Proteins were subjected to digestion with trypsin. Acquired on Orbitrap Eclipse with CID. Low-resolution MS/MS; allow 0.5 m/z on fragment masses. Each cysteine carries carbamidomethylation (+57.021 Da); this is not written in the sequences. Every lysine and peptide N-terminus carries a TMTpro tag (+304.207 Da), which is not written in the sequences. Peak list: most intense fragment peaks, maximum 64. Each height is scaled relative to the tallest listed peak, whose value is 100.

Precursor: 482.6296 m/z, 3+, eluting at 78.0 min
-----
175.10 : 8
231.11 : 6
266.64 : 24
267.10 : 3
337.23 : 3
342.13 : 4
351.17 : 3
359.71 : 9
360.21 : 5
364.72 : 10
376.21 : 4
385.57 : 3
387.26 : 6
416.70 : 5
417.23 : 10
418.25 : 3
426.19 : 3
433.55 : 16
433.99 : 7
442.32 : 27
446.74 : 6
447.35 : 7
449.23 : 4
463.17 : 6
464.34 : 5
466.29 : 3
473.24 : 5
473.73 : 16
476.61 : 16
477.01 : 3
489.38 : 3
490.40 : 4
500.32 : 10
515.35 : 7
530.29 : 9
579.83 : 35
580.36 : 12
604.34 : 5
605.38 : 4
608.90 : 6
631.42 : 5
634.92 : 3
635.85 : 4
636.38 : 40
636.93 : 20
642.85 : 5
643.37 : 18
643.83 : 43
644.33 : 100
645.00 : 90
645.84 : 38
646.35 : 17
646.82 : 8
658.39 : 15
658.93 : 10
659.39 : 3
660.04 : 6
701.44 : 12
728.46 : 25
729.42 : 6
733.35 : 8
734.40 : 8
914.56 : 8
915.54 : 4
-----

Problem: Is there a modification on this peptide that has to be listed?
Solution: None to report.

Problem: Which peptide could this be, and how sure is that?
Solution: ARWPMIVLR
Match confidence: 0.99

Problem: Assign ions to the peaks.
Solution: 175.10 [y1+] | 387.26 [y3+] | 500.32 [y4+] | 631.42 [y5+] | 728.46 [y6+] | 364.72 [y6++] | 914.56 [y7+] | 376.21 [b1+] | 266.64 [b2++] | 359.71 [b3++] | 473.73 [b5++] | 530.29 [b6++] | 579.83 [b7++] | 636.38 [b8++] | 515.35 [b2-NH3+] | 701.44 [b3-NH3+] | 476.61 [precursor-H2O+++] | 729.42 [y6+ iso1] | 915.54 [y7+ iso1]